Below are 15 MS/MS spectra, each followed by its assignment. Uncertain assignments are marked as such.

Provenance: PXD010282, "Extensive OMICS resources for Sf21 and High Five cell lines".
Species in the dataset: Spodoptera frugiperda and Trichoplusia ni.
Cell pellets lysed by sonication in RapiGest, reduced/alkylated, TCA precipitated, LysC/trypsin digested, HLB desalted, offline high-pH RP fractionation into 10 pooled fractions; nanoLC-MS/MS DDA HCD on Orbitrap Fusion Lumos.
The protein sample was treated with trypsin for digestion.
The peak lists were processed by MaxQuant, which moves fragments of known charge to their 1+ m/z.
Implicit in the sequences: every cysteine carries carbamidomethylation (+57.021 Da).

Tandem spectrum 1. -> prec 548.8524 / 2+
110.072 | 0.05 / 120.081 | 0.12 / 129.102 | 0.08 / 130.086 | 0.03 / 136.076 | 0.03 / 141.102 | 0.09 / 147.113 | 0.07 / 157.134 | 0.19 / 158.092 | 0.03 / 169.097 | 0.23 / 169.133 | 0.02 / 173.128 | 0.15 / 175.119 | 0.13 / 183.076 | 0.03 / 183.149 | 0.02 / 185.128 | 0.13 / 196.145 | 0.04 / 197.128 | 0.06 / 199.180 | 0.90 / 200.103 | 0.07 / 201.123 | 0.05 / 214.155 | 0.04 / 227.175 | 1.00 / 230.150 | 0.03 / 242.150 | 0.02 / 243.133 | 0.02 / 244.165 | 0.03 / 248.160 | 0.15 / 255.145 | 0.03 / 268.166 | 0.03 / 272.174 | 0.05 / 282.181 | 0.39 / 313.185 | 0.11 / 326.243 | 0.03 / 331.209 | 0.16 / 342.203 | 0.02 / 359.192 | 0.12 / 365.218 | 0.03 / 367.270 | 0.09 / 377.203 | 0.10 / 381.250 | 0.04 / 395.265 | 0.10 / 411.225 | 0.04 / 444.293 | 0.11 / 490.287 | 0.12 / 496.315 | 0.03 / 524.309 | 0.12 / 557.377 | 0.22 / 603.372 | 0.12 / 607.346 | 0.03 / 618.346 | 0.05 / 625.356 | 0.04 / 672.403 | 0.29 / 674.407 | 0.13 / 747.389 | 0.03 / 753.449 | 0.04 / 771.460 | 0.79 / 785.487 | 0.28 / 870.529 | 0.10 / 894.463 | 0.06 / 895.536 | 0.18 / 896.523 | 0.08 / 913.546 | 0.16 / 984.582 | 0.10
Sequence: LLVPALIETK
Estimated confidence: 99%
Annotated peaks:
- 129.102: y1-H2O
- 130.086: y1-NH3
- 141.102: int(PA-CO)
- 147.113: y1
- 157.134: int(AL-CO)
- 169.097: int(PA)
- 169.133: int(VP-CO)
- 185.128: int(AL)
- 197.128: int(VP)
- 199.180: a2
- 227.175: b2
- 230.150: y2-H2O
- 243.133: int(IE)
- 248.160: y2
- 268.166: int(VPA)
- 282.181: int(PAL)
- 326.243: b3
- 359.192: y3-H2O
- 377.203: y3
- 381.250: int(LVPA)
- 395.265: int(PALI)
- 490.287: y4
- 524.309: int(PALIE)
- 603.372: y5
- 625.356: int(PALIET)
- 674.407: y6
- 753.449: y7-H2O
- 771.460: y7
- 870.529: y8

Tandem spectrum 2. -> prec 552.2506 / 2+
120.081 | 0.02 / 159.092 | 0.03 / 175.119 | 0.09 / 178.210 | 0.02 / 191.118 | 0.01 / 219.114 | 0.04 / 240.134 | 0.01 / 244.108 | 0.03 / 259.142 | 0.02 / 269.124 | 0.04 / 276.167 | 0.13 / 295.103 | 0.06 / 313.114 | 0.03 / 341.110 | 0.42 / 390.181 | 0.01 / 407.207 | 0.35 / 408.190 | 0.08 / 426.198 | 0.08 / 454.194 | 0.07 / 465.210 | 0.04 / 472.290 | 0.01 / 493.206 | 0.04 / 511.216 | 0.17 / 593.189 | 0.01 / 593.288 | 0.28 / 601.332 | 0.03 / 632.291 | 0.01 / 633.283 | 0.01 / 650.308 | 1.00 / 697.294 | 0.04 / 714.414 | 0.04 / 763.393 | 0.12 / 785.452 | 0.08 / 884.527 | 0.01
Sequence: [Gln->pyro-Glu]-QGGDLGWMTR
Estimated confidence: 99%
Annotated peaks:
- 159.092: immonium W
- 175.119: y1
- 244.108: int(GW)
- 259.142: y2-NH3
- 276.167: y2
- 313.114: a4
- 341.110: b4
- 390.181: y3-NH3
- 407.207: y3
- 426.198: a5
- 454.194: b5
- 493.206: b6-H2O
- 511.216: b6
- 593.288: y4
- 633.283: y5-NH3
- 650.308: y5
- 697.294: b7
- 763.393: y6

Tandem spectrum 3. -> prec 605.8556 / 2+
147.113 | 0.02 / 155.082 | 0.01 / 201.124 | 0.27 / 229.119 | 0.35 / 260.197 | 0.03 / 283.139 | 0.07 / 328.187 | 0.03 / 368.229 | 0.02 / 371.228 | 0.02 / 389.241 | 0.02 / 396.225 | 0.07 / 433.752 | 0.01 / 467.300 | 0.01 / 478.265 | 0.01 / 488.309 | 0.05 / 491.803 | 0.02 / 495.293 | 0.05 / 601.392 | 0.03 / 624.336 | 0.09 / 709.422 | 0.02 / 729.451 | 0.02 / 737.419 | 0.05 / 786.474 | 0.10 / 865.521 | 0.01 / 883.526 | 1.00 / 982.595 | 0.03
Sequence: DLVPGQIVELK
Estimated confidence: 99%
Annotated peaks:
- 147.113: y1
- 155.082: int(PG)
- 201.124: a2
- 229.119: b2
- 260.197: y2
- 283.139: int(PGQ)
- 328.187: b3
- 371.228: y3-H2O
- 389.241: y3
- 396.225: int(PGQI)
- 433.752: y8-NH3^2+
- 488.309: y4
- 491.803: y9^2+
- 495.293: int(PGQIV)
- 601.392: y5
- 624.336: int(PGQIVE)
- 729.451: y6
- 786.474: y7
- 865.521: y8-H2O
- 883.526: y8
- 982.595: y9

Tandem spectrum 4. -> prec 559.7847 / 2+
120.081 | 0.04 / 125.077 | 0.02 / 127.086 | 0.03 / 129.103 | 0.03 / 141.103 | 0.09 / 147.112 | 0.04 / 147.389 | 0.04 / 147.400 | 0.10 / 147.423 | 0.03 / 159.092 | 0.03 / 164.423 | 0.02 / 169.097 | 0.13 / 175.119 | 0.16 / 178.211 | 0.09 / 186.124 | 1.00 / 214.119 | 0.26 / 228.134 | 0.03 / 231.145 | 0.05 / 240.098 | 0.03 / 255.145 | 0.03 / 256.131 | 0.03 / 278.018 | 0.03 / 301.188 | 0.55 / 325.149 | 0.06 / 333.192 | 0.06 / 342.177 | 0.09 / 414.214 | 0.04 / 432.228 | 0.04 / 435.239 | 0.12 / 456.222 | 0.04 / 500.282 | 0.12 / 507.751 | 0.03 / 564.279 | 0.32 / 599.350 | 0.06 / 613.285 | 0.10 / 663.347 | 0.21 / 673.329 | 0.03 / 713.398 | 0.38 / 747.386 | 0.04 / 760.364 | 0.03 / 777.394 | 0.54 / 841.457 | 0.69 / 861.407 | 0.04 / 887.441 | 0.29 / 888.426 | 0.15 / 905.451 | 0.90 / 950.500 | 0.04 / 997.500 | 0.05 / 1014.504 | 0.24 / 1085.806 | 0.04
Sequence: NVQNVEM[Oxidation]IR
Estimated confidence: 99%
Annotated peaks:
- 175.119: y1
- 186.124: a2
- 214.119: b2
- 228.134: int(VQ)
- 325.149: b3-NH3
- 342.177: b3
- 435.239: y3
- 456.222: b4
- 500.282: y4-CH4SO
- 564.279: y4
- 599.350: y5-CH4SO
- 663.347: y5
- 713.398: y6-CH4SO
- 760.364: y6-NH3
- 777.394: y6
- 841.457: y7-CH4SO
- 887.441: y7-H2O
- 888.426: y7-NH3
- 905.451: y7

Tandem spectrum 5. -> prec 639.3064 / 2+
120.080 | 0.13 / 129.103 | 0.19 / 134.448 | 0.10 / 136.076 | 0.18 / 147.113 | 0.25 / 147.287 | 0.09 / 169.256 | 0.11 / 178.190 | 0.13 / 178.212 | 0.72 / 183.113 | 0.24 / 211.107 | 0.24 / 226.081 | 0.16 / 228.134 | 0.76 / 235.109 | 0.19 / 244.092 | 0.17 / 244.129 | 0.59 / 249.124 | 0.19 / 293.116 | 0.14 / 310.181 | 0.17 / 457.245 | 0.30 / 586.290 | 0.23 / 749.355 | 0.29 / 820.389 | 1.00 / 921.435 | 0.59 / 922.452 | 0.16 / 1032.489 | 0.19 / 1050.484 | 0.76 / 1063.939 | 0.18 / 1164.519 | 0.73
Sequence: LNETAYEFYK
Estimated confidence: 99%
Annotated peaks:
- 120.080: immonium F
- 129.103: y1-H2O
- 136.076: immonium Y
- 147.113: y1
- 211.107: b2-NH3
- 226.081: int(NE-H2O)
- 228.134: b2
- 235.109: int(AY)
- 244.092: int(NE)
- 293.116: int(YE)
- 310.181: y2
- 457.245: y3
- 586.290: y4
- 749.355: y5
- 820.389: y6
- 921.435: y7
- 1050.484: y8
- 1164.519: y9

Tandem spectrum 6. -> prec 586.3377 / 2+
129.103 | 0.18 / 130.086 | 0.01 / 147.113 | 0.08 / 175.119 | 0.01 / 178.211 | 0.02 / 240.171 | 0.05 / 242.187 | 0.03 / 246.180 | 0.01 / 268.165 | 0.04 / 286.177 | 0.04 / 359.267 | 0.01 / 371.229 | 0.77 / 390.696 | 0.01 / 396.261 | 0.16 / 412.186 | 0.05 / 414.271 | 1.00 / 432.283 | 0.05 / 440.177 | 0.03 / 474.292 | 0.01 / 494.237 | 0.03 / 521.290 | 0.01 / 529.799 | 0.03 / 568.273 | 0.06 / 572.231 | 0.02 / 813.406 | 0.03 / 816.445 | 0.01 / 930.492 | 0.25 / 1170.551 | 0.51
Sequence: LKNENVDIVK
Estimated confidence: 90%
Annotated peaks:
- 129.103: y1-H2O
- 130.086: y1-NH3
- 147.113: y1
- 242.187: b2
- 246.180: y2
- 359.267: y3
- 474.292: y4
- 521.290: y9-NH3^2+
- 529.799: y9^2+
- 813.406: b7
- 816.445: y7
- 930.492: y8

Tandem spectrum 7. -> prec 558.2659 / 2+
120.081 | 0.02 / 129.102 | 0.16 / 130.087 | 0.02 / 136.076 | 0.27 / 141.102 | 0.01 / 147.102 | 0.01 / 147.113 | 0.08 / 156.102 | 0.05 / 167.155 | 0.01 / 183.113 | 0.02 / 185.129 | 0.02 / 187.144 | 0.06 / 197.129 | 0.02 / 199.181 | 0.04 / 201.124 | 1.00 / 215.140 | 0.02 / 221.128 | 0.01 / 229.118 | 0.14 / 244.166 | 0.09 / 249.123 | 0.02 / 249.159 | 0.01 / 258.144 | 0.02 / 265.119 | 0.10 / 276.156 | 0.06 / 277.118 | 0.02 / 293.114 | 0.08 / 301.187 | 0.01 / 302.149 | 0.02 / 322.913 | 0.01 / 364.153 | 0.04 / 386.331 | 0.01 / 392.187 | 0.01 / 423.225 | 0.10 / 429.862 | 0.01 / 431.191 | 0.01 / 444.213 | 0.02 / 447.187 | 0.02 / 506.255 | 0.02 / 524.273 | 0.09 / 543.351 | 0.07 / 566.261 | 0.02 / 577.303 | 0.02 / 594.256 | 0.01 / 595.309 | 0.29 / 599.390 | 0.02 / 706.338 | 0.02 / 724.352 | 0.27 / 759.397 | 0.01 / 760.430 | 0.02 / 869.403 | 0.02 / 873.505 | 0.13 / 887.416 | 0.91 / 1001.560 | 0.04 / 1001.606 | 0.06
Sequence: DIYEATFEK
Estimated confidence: 99%
Annotated peaks:
- 120.081: immonium F
- 129.102: y1-H2O
- 130.087: y1-NH3
- 136.076: immonium Y
- 147.113: y1
- 201.124: a2
- 221.128: int(TF-CO)
- 229.118: b2
- 249.123: int(TF)
- 258.144: y2-H2O
- 265.119: int(YE-CO)
- 276.156: y2
- 277.118: int(FE)
- 293.114: int(YE)
- 364.153: int(YEA)
- 423.225: y3
- 444.213: y7^2+
- 524.273: y4
- 577.303: y5-H2O
- 595.309: y5
- 706.338: y6-H2O
- 724.352: y6
- 869.403: y7-H2O
- 887.416: y7

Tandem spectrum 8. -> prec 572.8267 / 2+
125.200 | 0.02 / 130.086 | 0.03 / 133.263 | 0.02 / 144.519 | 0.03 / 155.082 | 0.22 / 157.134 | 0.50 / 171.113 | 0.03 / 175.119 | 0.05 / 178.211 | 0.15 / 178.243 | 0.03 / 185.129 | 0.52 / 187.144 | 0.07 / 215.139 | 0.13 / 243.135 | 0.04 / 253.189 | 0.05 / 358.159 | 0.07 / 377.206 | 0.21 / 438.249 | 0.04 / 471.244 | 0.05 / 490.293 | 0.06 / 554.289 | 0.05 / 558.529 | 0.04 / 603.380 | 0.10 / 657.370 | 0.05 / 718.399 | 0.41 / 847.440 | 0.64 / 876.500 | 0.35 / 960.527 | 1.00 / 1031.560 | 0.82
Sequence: IALEDLLTEK
Estimated confidence: 99%
Annotated peaks:
- 130.086: y1-NH3
- 157.134: a2
- 185.129: b2
- 187.144: int(LT-CO)
- 215.139: int(LT)
- 243.135: int(LE)
- 358.159: int(LED)
- 377.206: y3
- 471.244: int(LEDL)
- 490.293: y4
- 603.380: y5
- 718.399: y6
- 847.440: y7
- 960.527: y8
- 1031.560: y9

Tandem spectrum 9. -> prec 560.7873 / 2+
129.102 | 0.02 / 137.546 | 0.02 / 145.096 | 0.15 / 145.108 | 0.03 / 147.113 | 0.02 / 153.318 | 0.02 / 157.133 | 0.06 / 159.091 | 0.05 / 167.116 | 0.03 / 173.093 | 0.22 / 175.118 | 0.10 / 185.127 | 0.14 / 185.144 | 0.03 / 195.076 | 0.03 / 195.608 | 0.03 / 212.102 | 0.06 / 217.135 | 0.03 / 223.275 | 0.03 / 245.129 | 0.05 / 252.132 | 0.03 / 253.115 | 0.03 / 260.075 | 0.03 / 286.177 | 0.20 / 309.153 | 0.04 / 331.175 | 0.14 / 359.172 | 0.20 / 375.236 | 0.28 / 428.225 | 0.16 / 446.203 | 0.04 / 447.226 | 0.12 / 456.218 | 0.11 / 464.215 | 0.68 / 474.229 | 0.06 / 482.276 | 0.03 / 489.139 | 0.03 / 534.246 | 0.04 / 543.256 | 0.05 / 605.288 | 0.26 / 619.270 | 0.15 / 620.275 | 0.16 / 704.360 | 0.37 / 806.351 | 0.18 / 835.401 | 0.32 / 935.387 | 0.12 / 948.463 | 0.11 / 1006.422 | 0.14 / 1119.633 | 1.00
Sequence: TALMVASDNAK
Estimated confidence: 99%
Annotated peaks:
- 129.102: y1-H2O
- 145.096: a2
- 147.113: y1
- 173.093: b2
- 286.177: b3
- 447.226: y4
- 534.246: y5
- 605.288: y6
- 704.360: y7
- 835.401: y8

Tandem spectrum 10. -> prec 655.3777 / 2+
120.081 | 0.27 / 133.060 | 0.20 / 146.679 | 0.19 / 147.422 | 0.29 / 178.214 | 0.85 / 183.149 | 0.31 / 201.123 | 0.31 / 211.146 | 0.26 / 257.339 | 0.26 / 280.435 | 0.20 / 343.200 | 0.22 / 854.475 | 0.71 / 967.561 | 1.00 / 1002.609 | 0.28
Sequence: DILNRIELPIN
Estimated confidence: 90%
Annotated peaks:
- 133.060: y1
- 183.149: int(LP-CO)
- 201.123: a2
- 211.146: int(LP)
- 343.200: y3
- 854.475: b7
- 967.561: b8

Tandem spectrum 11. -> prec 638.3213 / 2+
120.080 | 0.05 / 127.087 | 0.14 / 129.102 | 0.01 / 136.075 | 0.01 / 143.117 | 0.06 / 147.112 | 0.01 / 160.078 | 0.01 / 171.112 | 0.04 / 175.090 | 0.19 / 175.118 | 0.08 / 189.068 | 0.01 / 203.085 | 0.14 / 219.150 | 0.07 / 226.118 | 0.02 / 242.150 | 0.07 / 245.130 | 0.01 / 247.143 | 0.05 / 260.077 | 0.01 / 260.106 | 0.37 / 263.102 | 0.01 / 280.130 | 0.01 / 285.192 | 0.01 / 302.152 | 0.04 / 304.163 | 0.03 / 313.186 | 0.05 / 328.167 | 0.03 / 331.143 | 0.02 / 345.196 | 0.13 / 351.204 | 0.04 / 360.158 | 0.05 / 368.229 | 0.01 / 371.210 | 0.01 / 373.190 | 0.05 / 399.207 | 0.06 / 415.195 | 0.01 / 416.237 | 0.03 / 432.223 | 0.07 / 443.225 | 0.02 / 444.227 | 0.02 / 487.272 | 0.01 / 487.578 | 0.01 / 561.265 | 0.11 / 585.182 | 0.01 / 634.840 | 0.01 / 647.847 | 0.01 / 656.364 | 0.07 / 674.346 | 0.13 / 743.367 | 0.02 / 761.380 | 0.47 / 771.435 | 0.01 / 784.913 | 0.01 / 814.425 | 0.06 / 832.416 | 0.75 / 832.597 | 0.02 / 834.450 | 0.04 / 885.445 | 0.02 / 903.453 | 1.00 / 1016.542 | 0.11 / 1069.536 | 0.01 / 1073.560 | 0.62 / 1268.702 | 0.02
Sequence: AMGLAASLEQER
Estimated confidence: 99%
Annotated peaks:
- 143.117: int(GL-CO)
- 171.112: int(GL)
- 175.090: a2
- 175.118: y1
- 189.068: int(MG)
- 203.085: b2
- 242.150: int(GLA)
- 260.106: b3
- 302.152: int(MGL)
- 304.163: y2
- 313.186: int(GLAA)
- 345.196: a4
- 373.190: b4
- 415.195: y3-NH3
- 432.223: y3
- 443.225: y8-H2O^2+
- 444.227: b5
- 561.265: y4
- 674.346: y5
- 743.367: y6-H2O
- 761.380: y6
- 832.416: y7
- 885.445: y8-H2O
- 903.453: y8
- 1016.542: y9
- 1073.560: y10

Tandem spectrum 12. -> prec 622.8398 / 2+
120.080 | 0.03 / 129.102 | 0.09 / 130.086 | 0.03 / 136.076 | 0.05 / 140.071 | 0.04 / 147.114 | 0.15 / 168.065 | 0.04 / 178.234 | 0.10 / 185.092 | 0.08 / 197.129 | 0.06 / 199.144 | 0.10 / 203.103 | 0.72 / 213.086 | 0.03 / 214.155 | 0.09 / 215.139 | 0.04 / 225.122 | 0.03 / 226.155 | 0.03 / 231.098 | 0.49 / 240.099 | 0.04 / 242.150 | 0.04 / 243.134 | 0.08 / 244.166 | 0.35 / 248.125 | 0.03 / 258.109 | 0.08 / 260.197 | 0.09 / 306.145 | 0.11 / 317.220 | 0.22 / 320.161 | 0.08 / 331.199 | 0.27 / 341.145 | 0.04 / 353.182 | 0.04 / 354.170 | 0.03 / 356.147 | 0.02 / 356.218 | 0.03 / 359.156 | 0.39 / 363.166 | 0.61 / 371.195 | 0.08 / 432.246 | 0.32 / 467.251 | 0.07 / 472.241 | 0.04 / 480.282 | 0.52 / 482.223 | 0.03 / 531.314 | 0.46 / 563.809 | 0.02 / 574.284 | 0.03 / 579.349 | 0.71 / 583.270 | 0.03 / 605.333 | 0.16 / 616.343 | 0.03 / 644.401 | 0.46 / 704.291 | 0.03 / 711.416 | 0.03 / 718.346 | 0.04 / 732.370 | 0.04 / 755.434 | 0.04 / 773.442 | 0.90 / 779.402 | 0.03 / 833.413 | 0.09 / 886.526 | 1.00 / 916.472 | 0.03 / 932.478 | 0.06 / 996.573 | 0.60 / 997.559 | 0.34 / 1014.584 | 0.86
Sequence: TEQLEIVTSPK
Estimated confidence: 99%
Annotated peaks:
- 129.102: y1-H2O
- 130.086: y1-NH3
- 147.114: y1
- 185.092: int(SP)
- 203.103: a2
- 213.086: b2-H2O
- 214.155: int(QL-CO)
- 215.139: int(LE-CO)
- 225.122: int(LE-H2O)
- 226.155: y2-H2O
- 231.098: b2
- 240.099: int(EQ-H2O)
- 242.150: int(QL)
- 243.134: int(LE)
- 244.166: y2
- 258.109: int(EQ)
- 331.199: y3
- 341.145: b3-H2O
- 353.182: int(EQL-H2O)
- 356.218: int(LEI)
- 359.156: b3
- 371.195: int(EQL)
- 432.246: y4
- 472.241: b4
- 531.314: y5
- 563.809: y10-NH3^2+
- 583.270: b5-H2O
- 644.401: y6
- 755.434: y7-H2O
- 773.442: y7
- 886.526: y8
- 996.573: y9-H2O
- 997.559: y9-NH3
- 1014.584: y9

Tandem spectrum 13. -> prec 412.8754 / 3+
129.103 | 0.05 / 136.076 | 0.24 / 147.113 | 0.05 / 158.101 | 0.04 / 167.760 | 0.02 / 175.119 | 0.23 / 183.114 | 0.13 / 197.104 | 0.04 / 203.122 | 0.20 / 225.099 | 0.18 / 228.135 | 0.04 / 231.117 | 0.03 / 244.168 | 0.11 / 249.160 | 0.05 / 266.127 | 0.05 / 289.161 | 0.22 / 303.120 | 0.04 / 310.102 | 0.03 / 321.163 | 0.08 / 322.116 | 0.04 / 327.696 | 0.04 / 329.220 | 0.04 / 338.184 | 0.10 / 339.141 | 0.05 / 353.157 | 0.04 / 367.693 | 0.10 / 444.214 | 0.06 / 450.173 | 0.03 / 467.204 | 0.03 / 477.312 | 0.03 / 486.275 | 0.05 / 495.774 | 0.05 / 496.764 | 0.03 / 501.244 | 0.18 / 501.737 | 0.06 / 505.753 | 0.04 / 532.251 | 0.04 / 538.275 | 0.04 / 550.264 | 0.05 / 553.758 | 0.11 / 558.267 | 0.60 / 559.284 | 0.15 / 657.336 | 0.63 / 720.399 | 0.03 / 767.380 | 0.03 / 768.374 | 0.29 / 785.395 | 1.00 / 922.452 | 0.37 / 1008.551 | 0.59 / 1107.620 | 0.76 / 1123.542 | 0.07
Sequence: LNSHQVGYYR
Estimated confidence: 99%
Annotated peaks:
- 136.076: immonium Y
- 175.119: y1
- 197.104: int(SH-CO)
- 225.099: int(SH)
- 228.135: b2
- 266.127: int(HQ)
- 338.184: y2
- 339.141: int(NSH)
- 353.157: int(SHQ)
- 501.244: y3
- 553.758: y9-NH3^2+
- 558.267: y4
- 657.336: y5
- 768.374: y6-NH3
- 785.395: y6
- 922.452: y7
- 1123.542: y9

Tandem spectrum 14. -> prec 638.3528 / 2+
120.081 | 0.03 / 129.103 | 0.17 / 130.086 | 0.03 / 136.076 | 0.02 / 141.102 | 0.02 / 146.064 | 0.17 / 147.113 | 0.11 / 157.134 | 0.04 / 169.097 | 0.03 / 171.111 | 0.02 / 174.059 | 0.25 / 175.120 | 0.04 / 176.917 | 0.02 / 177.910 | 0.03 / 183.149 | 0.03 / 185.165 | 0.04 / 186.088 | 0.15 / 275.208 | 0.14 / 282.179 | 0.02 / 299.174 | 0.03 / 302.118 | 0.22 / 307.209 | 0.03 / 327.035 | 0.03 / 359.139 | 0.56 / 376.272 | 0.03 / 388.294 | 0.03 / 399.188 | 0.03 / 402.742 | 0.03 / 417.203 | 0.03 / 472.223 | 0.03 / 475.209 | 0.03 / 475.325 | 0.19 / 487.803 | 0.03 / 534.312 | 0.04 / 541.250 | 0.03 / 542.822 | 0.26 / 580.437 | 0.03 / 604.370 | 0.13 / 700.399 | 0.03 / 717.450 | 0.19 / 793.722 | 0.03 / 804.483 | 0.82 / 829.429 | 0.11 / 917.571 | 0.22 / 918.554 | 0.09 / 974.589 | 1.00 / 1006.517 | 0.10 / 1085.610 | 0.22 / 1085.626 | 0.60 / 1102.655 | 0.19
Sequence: [Acetyl]-MQGLSIESLKK
Estimated confidence: 50%
Close rivals: [Acetyl]-MQGLSLESLKK (prob. 50%)
The I/L forms fit the peaks equally well.
Annotated peaks (top candidate):
- 129.103: y1-H2O
- 130.086: y1-NH3
- 146.064: a1
- 147.113: y1
- 174.059: b1
- 186.088: int(QG)
- 275.208: y2
- 299.174: int(QGL)
- 302.118: b2
- 359.139: b3
- 388.294: y3
- 402.742: y7^2+
- 472.223: b4
- 475.325: y4
- 487.803: y9^2+
- 541.250: b5-H2O
- 542.822: y10-H2O^2+
- 604.370: y5
- 717.450: y6
- 804.483: y7
- 917.571: y8
- 974.589: y9
- 1085.626: y10-NH3
- 1102.655: y10

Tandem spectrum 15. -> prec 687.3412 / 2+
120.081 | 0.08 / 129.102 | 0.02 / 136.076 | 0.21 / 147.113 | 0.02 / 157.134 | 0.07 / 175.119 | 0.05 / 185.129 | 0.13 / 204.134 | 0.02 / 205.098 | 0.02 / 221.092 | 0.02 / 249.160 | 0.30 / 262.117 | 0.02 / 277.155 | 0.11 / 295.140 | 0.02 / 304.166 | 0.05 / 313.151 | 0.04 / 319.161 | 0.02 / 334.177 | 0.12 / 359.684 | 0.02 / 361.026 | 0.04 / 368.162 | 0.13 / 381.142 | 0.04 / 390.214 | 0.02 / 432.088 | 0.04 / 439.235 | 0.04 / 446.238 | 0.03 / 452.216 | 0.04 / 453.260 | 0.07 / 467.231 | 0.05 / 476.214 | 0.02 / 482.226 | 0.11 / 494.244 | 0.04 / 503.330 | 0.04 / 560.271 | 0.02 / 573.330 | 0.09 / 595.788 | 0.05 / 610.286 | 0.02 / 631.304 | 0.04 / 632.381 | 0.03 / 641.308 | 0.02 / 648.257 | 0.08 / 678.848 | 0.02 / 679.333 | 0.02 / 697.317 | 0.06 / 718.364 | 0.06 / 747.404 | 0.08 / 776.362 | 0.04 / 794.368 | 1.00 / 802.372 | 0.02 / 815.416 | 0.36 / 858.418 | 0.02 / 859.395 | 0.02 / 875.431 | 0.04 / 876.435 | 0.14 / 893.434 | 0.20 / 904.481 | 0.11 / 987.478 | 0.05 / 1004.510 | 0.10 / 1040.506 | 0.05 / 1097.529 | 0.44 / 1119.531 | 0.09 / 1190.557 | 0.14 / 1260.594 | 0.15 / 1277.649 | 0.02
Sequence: IYGFVPSQYGDK
Estimated confidence: 99%
Annotated peaks:
- 120.081: immonium F
- 129.102: y1-H2O
- 136.076: immonium Y
- 147.113: y1
- 205.098: int(GF)
- 221.092: int(YG)
- 249.160: a2
- 277.155: b2
- 295.140: int(PSQ-H2O)
- 304.166: int(GFV)
- 313.151: int(PSQ)
- 319.161: y3
- 334.177: b3
- 368.162: int(YGF)
- 467.231: int(YGFV)
- 476.214: int(PSQY)
- 482.226: y4
- 610.286: y5
- 697.317: y6
- 776.362: y7-H2O
- 794.368: y7
- 875.431: b8-NH3
- 893.434: y8
- 1040.506: y9
- 1097.529: y10
- 1260.594: y11